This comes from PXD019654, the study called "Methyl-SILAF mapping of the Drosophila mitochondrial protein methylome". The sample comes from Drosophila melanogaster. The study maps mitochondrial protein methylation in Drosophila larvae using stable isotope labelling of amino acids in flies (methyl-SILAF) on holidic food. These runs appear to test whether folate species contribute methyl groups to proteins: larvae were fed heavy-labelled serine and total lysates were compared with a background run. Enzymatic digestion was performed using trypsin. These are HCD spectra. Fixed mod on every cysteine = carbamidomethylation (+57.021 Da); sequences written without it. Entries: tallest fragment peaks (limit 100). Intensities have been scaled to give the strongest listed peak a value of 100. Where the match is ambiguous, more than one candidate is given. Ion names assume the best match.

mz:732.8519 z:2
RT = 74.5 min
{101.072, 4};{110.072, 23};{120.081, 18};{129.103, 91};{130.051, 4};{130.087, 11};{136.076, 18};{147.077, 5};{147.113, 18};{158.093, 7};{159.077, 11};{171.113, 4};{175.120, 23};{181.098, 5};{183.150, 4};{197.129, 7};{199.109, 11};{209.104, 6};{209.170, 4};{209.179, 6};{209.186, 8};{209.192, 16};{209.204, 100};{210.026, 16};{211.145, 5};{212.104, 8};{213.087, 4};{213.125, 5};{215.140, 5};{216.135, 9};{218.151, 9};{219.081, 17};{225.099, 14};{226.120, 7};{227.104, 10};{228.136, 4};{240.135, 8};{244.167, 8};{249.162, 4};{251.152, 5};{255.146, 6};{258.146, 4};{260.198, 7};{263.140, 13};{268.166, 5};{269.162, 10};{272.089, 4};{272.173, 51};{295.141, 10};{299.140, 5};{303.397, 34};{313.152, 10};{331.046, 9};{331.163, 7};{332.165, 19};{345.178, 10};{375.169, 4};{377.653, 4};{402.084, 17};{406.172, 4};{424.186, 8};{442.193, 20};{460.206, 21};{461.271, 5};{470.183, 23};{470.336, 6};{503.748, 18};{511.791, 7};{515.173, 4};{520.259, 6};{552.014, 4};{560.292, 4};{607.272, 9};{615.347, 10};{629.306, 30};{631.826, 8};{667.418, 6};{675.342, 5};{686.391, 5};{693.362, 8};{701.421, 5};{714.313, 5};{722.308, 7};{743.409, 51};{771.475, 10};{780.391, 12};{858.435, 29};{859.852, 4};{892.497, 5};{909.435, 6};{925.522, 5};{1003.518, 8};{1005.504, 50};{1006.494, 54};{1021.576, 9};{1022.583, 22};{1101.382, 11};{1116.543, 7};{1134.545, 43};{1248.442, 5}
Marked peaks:
175.120: y1 +R
272.173: y2 +P
615.347: y5 +TLE
686.391: y6 +A
743.409: y7 +G
858.435: y8 +D
1005.504: y9 +F
1134.545: y10 +E
631.826: y11^2 +K
675.342: y12^2 +S
331.163: b3 +DSK
460.206: b4 +E
607.272: b5 +F
722.308: b6 +D
158.093: y1-NH3
255.146: y2-NH3
1116.543: y10-H2O
313.152: b3-H2O
442.193: b4-H2O
345.178: internal-SKE
120.081: imm F
First choice: DSKEFDGATLEPR (high, 99%)
Formula: C62H97N17O24; Calculated monoisotopic mass: 1463.6892 Da; Precursor mass error: +0.0 ppm; Protein match: Delta-1-pyrroline-5-carboxylate synthase (P5CS, Q9VNW6); Position in protein: 131-143; Species: Drosophila melanogaster; Neutral mass: 1463.689 Da; Residues whose order the peaks leave open: T9-E11